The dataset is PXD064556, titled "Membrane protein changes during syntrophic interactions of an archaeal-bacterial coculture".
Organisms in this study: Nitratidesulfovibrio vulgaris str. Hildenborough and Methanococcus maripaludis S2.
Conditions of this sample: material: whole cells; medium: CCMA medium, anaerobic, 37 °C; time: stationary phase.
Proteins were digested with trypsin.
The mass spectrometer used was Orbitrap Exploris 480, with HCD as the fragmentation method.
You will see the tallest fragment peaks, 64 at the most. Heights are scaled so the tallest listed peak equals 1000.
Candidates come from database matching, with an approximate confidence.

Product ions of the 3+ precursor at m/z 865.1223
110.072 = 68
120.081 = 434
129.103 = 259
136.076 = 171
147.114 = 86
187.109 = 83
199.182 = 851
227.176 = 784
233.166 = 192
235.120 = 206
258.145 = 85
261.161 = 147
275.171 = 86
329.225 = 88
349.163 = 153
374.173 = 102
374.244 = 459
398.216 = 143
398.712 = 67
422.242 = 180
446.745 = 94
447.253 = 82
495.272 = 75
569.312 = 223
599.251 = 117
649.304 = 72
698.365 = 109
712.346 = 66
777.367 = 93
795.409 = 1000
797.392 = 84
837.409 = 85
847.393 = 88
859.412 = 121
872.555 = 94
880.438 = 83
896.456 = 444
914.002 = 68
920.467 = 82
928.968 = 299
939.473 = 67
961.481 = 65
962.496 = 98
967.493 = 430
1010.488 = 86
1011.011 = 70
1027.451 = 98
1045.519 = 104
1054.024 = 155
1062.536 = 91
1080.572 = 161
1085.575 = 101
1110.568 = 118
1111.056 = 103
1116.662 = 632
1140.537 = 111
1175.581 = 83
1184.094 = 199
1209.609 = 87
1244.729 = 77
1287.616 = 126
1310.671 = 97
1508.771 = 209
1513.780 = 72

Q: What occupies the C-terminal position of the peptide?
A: Lysine, K.

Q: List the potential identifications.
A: LLFLSYPHNPTTELATPEFFQK
Chance of being right: 0.99

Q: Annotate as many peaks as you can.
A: imm H (110.072), imm F (120.081), y1-H2O (129.103), imm Y (136.076), y1 (147.114), a2 (199.182), b2 (227.176), int(LF-CO) (233.166), int(PH) (235.120), y2-NH3 (258.145), int(LF) (261.161), y2 (275.171), int(PHN) (349.163), int(PEF) (374.173), b3 (374.244), y3 (422.242), y4 (569.312), int(PEFFQ) (649.304), y6 (795.409), y15²⁺ (880.438), y7 (896.456), y16²⁺ (928.968), y8 (967.493), y17²⁺ (1010.488), y18²⁺ (1054.024), y9 (1080.572), b9 (1085.575), y19²⁺ (1110.568), y20-NH3²⁺ (1175.581), y20²⁺ (1184.094), y10 (1209.609), y11 (1310.671), y13 (1508.771), b13 (1513.780)

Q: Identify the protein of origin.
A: Aminotransferase (DVU_0891, Q72DN8, Nitratidesulfovibrio vulgaris), residues 170 to 191.

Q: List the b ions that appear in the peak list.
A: b2, b3, b9 and b13.

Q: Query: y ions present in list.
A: y1, y2, y3, y4, y6, y7, y8, y9, y10, y11, y13, y15, y16, y17, y18, y19 and y20.

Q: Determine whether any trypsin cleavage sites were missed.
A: No site was missed.